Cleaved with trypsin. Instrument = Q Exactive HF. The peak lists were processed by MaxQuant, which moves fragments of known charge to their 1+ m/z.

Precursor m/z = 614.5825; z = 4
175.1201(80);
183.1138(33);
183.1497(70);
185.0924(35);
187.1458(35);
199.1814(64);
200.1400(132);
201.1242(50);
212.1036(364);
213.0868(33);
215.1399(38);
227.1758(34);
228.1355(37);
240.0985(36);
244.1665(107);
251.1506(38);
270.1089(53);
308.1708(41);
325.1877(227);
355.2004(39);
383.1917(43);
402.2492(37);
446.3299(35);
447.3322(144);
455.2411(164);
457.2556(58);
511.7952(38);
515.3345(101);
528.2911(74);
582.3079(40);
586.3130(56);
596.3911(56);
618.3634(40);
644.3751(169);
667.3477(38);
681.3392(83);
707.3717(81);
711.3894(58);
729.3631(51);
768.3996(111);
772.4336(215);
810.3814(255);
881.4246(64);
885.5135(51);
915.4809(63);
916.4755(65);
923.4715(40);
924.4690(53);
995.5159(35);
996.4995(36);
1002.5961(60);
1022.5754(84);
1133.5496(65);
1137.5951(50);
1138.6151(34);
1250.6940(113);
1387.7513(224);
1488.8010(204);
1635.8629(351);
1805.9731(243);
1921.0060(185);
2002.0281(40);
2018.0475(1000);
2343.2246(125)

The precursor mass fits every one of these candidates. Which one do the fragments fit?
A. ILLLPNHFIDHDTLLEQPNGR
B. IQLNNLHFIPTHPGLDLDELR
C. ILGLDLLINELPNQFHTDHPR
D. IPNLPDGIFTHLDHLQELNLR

D, which is IPNLPDGIFTHLDHLQELNLR.

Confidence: very strong, 99%
Annotated peaks: 175.1201 y1, 183.1497 a2, 185.0924 internal PD-CO, 200.1400 internal NL-CO, 212.1036 internal PN, 213.0868 internal PD, 228.1355 internal NL, 251.1506 internal HL, 270.1089 internal PDG, 325.1877 b3, 383.1917 internal LPDG, 402.2492 y3, 511.7952 y8²⁺, 515.3345 y4, 586.3130 y20⁴⁺, 644.3751 y5, 707.3717 b7, 772.4336 y6, 885.5135 y7, 1022.5754 y8, 1137.5951 y9, 1250.6940 y10, 1387.7513 y11, 1488.8010 y12, 1635.8629 y13, 1805.9731 y15, 1921.0060 y16, 2018.0475 y17